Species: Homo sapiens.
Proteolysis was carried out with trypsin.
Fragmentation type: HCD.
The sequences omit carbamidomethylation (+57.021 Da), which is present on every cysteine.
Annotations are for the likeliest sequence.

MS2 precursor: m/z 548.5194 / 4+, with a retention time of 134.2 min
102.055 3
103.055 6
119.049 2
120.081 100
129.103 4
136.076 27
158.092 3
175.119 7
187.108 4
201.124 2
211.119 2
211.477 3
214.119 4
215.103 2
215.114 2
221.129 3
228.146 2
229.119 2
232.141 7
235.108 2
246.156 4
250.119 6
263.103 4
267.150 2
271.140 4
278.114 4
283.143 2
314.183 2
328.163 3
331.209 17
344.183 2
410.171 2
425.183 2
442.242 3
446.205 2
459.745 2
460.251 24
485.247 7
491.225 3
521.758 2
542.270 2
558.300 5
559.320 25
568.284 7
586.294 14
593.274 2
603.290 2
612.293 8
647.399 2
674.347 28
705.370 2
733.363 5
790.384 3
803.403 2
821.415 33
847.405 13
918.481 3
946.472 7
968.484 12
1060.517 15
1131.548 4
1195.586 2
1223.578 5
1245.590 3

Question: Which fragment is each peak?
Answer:
175.119 y1
232.141 y2
331.209 y3
460.251 y4
559.320 y5
674.347 y6
821.415 y7
968.484 y8
1131.548 y9
1245.590 y10
228.146 b2
485.247 b4
586.294 b5
733.363 b6
790.384 b7
847.405 b8
946.472 b9
1060.517 b10
1223.578 b11
612.293 b11^2
158.092 y1-17
215.114 y2-17
314.183 y3-17
442.242 y4-18
211.119 b2-17
568.284 b5-18
521.758 b10-18^2
603.290 b11-18^2
558.300 a5
705.370 a6
918.481 a9
1195.586 a11
187.108 internal DV-28
201.124 internal VE-28
214.119 internal VN
215.103 internal DV
229.119 internal VE
235.108 internal FD-28
250.119 internal NY-28
263.103 internal FD
271.140 internal GVN
278.114 internal NY
328.163 internal GGVN
410.171 internal FFD
425.183 internal NYF
102.055 imm(E)
120.081 imm(F)
136.076 imm(Y)

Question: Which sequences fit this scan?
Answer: AREQTFGGVNYFFDVEVGR (confidence 99%)

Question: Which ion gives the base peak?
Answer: That's imm(F) at m/z 120.081, in other words the immonium ion of phenylalanine.

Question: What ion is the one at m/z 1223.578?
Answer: What appears at m/z 1223.578 is b11, namely the first 11 residues (AREQTFGGVNY), charge 1+.

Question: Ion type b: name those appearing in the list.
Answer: b2, b4, b5, b6, b7, b8, b9, b10 and b11.